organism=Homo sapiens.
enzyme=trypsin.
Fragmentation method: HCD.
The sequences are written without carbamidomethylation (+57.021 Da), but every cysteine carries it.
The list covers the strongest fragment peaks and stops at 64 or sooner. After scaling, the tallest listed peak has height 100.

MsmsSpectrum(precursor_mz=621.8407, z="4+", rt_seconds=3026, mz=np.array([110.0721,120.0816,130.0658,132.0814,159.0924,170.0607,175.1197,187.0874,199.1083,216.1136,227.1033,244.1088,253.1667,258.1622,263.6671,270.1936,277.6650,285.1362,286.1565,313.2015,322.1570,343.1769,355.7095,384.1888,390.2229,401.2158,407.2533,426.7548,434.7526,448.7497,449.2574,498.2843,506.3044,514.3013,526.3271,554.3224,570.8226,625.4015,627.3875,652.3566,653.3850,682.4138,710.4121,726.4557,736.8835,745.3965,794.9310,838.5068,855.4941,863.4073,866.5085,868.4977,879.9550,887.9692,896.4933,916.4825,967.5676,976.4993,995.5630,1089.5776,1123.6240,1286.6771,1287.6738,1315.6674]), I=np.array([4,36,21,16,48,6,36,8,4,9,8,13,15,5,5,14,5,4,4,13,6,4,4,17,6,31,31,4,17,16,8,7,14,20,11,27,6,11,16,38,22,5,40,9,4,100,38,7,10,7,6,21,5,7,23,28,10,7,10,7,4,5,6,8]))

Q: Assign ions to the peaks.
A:
  175.1197 y1 +R
  401.2158 y3 +PE
  514.3013 y4 +L
  627.3875 y5 +I
  726.4557 y6 +V
  855.4941 y7 +E
  506.3044 y8++ +R
  570.8226 y9++ +E
  652.3566 y10++ +Y
  745.3965 y11++ +W
  794.9310 y12++ +V
  887.9692 y13++ +W
  916.4825 y14++ +G
  270.1936 b2 +LR
  407.2533 b3 +H
  554.3224 b4 +F
  277.6650 b4++
  653.3850 b5 +V
  710.4121 b6 +G
  355.7095 b6++
  896.4933 b7 +W
  448.7497 b7++
  995.5630 b8 +V
  498.2843 b8++
  879.9550 b13++
  384.1888 y3-NH3
  1123.6240 y9-NH3
  1286.6771 y10-NH3
  736.8835 y11-NH3++
  253.1667 b2-NH3
  390.2229 b3-NH3
  526.3271 a4
  682.4138 a6
  868.4977 a7
  967.5676 a8
  199.1083 int(PE-CO)
  216.1136 int(GW-CO)
  227.1033 int(PE)
  244.1088 int(GW)
  258.1622 int(WV-CO)
  285.1362 int(HF)
  286.1565 int(WV)
  343.1769 int(VGW)
  110.0721 immonium H
  120.0816 immonium F
  159.0924 immonium W
  1287.6738 y10-NH3 isotope

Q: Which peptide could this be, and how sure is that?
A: LRHFVGWVWYEREVILPER
P(correct): 0.99